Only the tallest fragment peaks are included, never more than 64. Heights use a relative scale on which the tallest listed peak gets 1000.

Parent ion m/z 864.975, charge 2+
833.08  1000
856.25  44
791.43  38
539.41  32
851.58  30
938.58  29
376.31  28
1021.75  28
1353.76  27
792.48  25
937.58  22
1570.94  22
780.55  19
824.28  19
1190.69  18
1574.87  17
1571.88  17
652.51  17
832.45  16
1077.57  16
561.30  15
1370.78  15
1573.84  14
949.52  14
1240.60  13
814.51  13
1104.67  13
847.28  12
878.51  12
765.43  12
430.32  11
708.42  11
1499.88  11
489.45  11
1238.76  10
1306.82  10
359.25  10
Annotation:
376.31: y1+ +K[TMT6plex]
539.41: y2+ +Y
652.51: y3+ +I
780.55: y4+ +Q
851.58: y5+ +A
1021.75: y7+ +GL
430.32: b2+ +[TMT6plex]-EA
708.42: b4+ +MM[Oxidation]
765.43: b5+ +G
878.51: b6+ +L
949.52: b7+ +A
1077.57: b8+ +Q
1190.69: b9+ +I
856.25: parent-H2O++
Candidate peptides:
1) [TMT6plex]-EAMM[Oxidation]GLAQIYK[TMT6plex]	weak, 55%
2) [TMT6plex]-EAMM[Oxidation]GLAQLYK[TMT6plex]	weak, 40%
Leucine and isoleucine cannot be told apart here.

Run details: The sample comes from Homo sapiens. The sample: run type: fraction series; strain: Jurkat; material: cells; health: T-cell acute lymphoblastic leukemia cell line; time: 4 hours; tmt channels: vehicle (DMSO) x3, ALV1 1 µM, ALV2 1 µM; fraction: 10. enzyme=trypsin. Acquired on Orbitrap Fusion Lumos with CID. Fragment tolerance: 0.5 m/z.